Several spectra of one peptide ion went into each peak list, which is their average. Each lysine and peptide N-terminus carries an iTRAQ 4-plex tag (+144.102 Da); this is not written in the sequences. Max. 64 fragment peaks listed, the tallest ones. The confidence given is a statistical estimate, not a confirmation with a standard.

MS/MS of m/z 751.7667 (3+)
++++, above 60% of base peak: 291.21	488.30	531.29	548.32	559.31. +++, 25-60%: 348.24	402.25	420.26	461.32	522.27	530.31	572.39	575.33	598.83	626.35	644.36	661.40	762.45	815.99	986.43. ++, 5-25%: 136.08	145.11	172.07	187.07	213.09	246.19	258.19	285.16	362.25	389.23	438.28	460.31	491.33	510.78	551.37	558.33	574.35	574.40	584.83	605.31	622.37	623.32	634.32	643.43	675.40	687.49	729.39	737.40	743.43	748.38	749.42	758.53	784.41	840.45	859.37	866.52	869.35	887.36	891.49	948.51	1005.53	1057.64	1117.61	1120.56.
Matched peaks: [(136.08, "immonium Y"), (145.11, "cleaved tag"), (291.21, "y1"), (348.24, "y2"), (389.23, "b2-H2O"), (461.32, "y3"), (522.27, "b3"), (574.35, "int. PFGK"), (574.40, "y4"), (598.83, "b8++"), (605.31, "b4-H2O"), (623.32, "b4"), (687.49, "y5"), (748.38, "b11++"), (758.53, "y6"), (815.99, "y13++"), (840.45, "b13++"), (866.52, "y14++"), (1057.64, "y9")]
Matches:
1. YVDTPFGKPSDALILGK: 99%
Elemental formula: C97[13C]9H169N22[15N]3O28 | Calculated monoisotopic mass: 2252.2782 Da | Cleavages seen: 9 of 16 | Residues the ladder does not order: Y1-D3, P5-K8, P9-D11

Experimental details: The sample comes from Plasmodium falciparum. These are HCD spectra.